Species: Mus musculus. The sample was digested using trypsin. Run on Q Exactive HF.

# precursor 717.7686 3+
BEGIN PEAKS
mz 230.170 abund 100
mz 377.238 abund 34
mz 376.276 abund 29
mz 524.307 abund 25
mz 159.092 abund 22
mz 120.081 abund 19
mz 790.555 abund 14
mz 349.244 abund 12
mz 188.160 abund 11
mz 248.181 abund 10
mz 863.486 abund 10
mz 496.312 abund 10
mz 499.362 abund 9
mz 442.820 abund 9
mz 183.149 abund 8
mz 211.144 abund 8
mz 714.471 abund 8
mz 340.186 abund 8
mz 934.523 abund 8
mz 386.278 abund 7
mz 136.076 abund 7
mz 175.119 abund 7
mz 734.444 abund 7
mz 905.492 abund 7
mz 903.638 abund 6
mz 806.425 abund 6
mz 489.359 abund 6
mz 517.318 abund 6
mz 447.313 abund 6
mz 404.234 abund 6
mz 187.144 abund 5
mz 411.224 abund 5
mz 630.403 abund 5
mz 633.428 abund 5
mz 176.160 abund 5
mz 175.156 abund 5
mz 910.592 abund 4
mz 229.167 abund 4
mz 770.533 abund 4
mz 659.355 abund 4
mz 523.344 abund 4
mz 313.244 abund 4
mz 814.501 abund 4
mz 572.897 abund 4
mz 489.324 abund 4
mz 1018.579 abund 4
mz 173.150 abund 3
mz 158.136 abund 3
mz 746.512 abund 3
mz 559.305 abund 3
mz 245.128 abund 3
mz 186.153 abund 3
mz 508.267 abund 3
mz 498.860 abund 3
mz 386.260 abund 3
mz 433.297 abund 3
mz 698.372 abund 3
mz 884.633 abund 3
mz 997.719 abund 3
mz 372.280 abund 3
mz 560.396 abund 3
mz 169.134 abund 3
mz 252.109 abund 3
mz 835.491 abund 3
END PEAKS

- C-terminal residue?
  Lysine (K).

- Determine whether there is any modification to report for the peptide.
  Yes, the following: a TMT 6/10/11-plex tag on the N-terminus, a TMT 6/10/11-plex tag on K11 and a TMT 6/10/11-plex tag on K12.

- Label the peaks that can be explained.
  cleaved tag at 230.170; b1 at 377.238; y1 at 376.276; b2 at 524.307; imm. W at 159.092; imm. F at 120.081; y3 at 790.555; a1 at 349.244; b5 at 863.486; a2 at 496.312; int. PLE at 340.186; b6 at 934.523; b4 at 734.444; y4 at 903.638; int. PLEA at 411.224; y10^2 at 814.501; a5 at 835.491

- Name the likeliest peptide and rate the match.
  {"[TMT6plex]-FFPLEAWQIGK[TMT6plex]K[TMT6plex]": "99%"}
Probable second peptide in the scan: [TMT6plex]-K[TMT6plex]AIIIFVPVPQLK[TMT6plex], charge 3, m/z 718.49; its peaks: y2 at 489.359; y4 at 714.471; b4 at 884.633; y6 at 910.592; b5 at 997.719